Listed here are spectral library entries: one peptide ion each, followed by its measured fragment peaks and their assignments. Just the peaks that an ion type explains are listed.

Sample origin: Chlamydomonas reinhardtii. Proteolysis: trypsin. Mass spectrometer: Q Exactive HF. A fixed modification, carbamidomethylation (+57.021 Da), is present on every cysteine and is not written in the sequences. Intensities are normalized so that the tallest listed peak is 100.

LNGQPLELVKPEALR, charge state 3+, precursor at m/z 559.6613
175.119 3 y1
186.087 1 int(GQ)
228.134 2 b2
243.133 2 int(LE)
285.155 4 b3
300.129 2 int(NGQ)
340.186 9 int(PLE)
359.242 1 y3
453.270 7 int(PLEL)
463.296 2 y8²⁺
488.287 2 y4
568.309 2 y5-NH3
585.334 40 y5
713.431 35 y6
812.499 30 y7
925.579 33 y8
1054.624 8 y9
1167.704 16 y10
1264.759 100 y11
1374.801 10 y12-H2O
Certainty: 99%

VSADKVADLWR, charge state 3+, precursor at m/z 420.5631
159.091 9 imm W
169.097 2 b2-H2O
175.119 6 y1
361.199 3 y2
474.284 19 y3
501.263 4 b5
580.807 6 y10²⁺
589.308 6 y4
660.343 80 y5
759.419 100 y6
Certainty: 99%

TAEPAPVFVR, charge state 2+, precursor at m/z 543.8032
120.081 3 imm F
175.119 4 y1
197.128 1 int(PV)
274.188 1 y2
302.135 1 b3
421.255 4 y3
520.324 3 y4
600.349 2 y5-NH3
617.376 39 y5
688.408 9 y6
785.466 100 y7
914.507 16 y8
Certainty: 99%